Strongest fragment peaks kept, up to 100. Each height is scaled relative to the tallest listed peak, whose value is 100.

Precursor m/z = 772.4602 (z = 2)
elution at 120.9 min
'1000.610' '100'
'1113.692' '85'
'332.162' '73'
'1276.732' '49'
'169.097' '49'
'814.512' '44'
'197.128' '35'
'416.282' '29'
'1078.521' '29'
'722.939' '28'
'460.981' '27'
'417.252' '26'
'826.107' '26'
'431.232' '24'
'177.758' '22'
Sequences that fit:
1. VPAYLSVVDIAGLVK, probability 0.90
Modifications: none; Intensity explained: 76%; Cleavages seen: 6 of 14; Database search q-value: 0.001; Species: Hypsibius exemplaris; Order taken from the database: V1-P2, S6-V7, V8-A11, G12-K15
Ions assigned: 169.097 (int(PA)), 197.128 (b2), 332.162 (int(PAY)), 416.282 (y4), 431.232 (b4), 814.512 (y8), 1000.610 (y10), 1113.692 (y11), 1276.732 (y12)

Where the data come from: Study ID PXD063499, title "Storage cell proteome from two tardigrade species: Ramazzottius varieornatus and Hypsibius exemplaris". The study covers Ramazzottius varieornatus and Hypsibius exemplaris. Conditions of this sample: material: storage cells; treatment: starved 48 h. Proteolysis was carried out with trypsin. Instrument and fragmentation method: Orbitrap Exploris 480, HCD.